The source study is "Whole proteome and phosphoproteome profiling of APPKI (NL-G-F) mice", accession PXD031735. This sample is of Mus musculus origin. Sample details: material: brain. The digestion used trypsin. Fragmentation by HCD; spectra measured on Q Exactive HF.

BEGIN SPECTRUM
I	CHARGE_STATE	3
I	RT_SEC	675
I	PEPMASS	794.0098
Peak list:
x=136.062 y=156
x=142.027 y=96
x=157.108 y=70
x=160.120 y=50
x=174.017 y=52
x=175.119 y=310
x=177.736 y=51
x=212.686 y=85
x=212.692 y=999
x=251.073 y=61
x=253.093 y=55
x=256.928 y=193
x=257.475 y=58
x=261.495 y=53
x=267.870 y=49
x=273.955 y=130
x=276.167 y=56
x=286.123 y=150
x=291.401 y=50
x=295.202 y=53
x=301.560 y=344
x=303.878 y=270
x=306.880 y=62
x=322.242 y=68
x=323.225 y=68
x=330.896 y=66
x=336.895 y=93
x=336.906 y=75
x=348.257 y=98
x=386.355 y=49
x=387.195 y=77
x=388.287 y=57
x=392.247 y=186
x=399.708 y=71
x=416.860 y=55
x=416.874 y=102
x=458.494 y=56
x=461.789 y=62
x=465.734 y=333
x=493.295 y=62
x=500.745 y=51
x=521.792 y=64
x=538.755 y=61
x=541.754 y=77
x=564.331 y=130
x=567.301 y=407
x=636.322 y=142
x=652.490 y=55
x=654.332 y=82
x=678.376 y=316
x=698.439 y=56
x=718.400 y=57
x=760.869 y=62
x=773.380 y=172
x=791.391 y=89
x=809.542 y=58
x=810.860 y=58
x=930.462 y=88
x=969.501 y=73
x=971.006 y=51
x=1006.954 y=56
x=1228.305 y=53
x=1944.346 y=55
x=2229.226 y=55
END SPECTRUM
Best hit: [TMTpro]-STANHDSES[Phospho]PVHS[Phospho]PSAHR
Probability: 0.60
Other contenders: [TMTpro]-STANHDS[Phospho]ESPVHS[Phospho]PSAHR [0.40]
Source protein: Lysosomal-trafficking regulator (Lyst, P97412); Protein positions: 2552-2569
Peak annotations under the best match: 157.108 is y1-H2O+, 175.119 is y1+, 387.195 is y7-H3PO4++, 392.247 is b1+, 399.708 is b5-NH3++, 465.734 is b6++, 493.295 is b2+, 564.331 is b3+, 567.301 is y5+, 636.322 is y6-H3PO4+, 678.376 is b4+, 773.380 is y7-H3PO4+, 930.462 is b6+, 969.501 is y9-H3PO4+